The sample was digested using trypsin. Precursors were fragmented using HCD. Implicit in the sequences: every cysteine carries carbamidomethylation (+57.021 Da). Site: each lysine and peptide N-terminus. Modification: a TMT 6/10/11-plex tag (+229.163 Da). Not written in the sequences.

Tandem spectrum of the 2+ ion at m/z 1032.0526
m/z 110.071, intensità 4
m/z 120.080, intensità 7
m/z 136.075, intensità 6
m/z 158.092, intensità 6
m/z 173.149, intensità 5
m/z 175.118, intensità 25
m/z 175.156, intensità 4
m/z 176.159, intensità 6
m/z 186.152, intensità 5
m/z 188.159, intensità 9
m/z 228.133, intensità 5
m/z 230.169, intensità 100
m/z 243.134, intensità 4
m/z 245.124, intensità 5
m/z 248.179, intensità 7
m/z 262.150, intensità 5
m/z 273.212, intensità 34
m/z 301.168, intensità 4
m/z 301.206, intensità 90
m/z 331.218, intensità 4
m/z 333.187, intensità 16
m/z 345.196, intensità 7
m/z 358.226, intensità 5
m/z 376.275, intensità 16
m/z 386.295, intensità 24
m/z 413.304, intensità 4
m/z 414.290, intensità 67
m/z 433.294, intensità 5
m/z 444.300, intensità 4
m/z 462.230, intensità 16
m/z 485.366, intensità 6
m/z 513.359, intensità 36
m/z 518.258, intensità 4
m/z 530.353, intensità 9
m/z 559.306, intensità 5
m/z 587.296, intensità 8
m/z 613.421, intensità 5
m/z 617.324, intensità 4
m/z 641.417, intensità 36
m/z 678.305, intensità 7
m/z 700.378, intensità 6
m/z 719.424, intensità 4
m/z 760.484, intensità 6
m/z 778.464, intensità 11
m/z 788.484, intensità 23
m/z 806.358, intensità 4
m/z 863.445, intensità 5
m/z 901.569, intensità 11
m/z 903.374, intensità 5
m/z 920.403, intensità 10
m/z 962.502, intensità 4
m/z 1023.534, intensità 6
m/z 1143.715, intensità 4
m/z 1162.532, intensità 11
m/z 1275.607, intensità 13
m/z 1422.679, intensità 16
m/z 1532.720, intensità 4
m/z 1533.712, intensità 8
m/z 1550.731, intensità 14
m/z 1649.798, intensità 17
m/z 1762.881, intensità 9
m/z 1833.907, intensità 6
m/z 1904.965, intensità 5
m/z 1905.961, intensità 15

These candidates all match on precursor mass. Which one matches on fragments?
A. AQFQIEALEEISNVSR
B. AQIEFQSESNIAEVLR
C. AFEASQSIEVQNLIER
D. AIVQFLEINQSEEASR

Answer: D

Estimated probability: 99%
Fragment ions: 175.118 y1; 262.150 y2; 333.187 y3; 462.230 y4; 678.305 y6; 806.358 y7; 920.403 y8; 1162.532 y10; 1275.607 y11; 1422.679 y12; 1550.731 y13; 1649.798 y14; 1762.881 y15; 301.206 b1; 414.290 b2; 513.359 b3; 641.417 b4; 788.484 b5; 901.569 b6; 158.092 y1-17; 245.124 y2-17; 903.374 y8-17; 1532.720 y13-18; 1533.712 y13-17; 273.212 a1; 386.295 a2; 485.366 a3; 613.421 a4; 760.484 a5; 1023.534 precursor-17^2; 228.133 int. VQ; 243.134 int. LE; 518.258 int. QFLE; 120.080 imm F; 230.169 whole tag